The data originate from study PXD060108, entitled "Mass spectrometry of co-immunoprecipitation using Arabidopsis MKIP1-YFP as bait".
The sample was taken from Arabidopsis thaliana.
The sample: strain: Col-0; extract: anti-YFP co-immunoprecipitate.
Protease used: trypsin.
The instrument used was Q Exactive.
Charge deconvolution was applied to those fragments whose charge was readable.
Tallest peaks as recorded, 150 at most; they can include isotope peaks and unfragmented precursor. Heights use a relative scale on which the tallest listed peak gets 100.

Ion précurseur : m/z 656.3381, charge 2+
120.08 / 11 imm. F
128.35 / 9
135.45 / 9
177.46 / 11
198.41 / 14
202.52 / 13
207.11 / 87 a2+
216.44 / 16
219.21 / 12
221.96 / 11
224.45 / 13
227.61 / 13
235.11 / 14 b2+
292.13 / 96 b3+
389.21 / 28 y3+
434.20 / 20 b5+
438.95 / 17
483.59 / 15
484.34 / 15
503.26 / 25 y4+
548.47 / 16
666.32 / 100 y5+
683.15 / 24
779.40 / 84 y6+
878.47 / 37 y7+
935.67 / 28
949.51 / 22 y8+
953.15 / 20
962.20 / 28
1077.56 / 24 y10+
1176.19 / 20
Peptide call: SFGAAVIYNNQK (0.99)
Calculated mass: 1310.6619 Da; Matched intensity: 64%; Neutral mass: 1310.662 Da; Residues whose order the peaks leave open: S1-F2, N10-K12